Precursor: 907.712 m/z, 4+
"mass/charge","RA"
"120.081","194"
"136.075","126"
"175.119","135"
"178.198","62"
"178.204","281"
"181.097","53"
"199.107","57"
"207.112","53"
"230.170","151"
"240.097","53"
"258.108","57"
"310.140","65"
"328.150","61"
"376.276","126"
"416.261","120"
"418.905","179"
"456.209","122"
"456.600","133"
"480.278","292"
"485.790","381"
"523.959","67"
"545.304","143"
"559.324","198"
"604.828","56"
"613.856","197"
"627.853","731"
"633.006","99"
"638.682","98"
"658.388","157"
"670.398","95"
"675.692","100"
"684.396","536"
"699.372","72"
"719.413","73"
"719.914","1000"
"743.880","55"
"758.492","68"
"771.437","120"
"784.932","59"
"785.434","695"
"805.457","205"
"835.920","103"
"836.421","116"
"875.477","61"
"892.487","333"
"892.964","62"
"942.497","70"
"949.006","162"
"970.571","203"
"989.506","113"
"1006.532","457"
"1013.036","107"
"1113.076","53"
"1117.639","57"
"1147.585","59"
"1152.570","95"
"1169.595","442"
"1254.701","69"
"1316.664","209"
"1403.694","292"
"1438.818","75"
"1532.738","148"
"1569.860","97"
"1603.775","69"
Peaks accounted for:
  120.081 immonium F
  136.075 immonium Y
  175.119 y1+
  181.097 internal-PT-H2O
  199.107 internal-PT
  230.170 intact tag
  240.097 internal-EQ-H2O
  258.108 internal-EQ
  310.140 internal-PTE-H2O
  328.150 internal-PTE
  416.261 y3+
  418.905 b7+++
  456.209 internal-PTEQ
  456.600 b8+++
  480.278 b9+++
  485.790 b5++
  523.959 b10+++
  545.304 y4+
  559.324 b6++
  627.853 b7++
  633.006 b13+++
  658.388 y5+
  675.692 b14+++
  684.396 b8++
  699.372 b15+++
  719.914 b9++
  758.492 b3+
  785.434 b10++
  805.457 y6+
  892.487 y7+
  949.006 b13++
  970.571 b5+
  989.506 y8-NH3+
  1006.532 y8+
  1013.036 b14++
  1113.076 b16++
  1117.639 b6+
  1147.585 b17-H2O++
  1152.570 y9-NH3+
  1169.595 y9+
  1254.701 b7+
  1316.664 y10+
  1403.694 y11+
  1438.818 b9+
  1532.738 y12+
  1569.860 b10+
  1603.775 y13+
Call: (tmt)-GNK(tmt)PDFHLAMPTEQAESFYNSFLEQLR
Chance of being right: 0.99
Cleavages seen: 20 of 26 | Source protein: D-aminoacyl-tRNA deacylase 1 (Dtd1, Q9DD18)

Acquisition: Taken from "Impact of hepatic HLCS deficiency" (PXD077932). Material from Mus musculus was analysed. The sample: run type: fraction series; material: liver; genotype: Hlcs floxed; time: 24 h fasted; tmt mix: eGFP-injected control and iCre-injected Hlcs liver knockout; fraction: 11. Proteolysis was carried out with trypsin. Fragmentation: HCD; instrument: Orbitrap Fusion Lumos.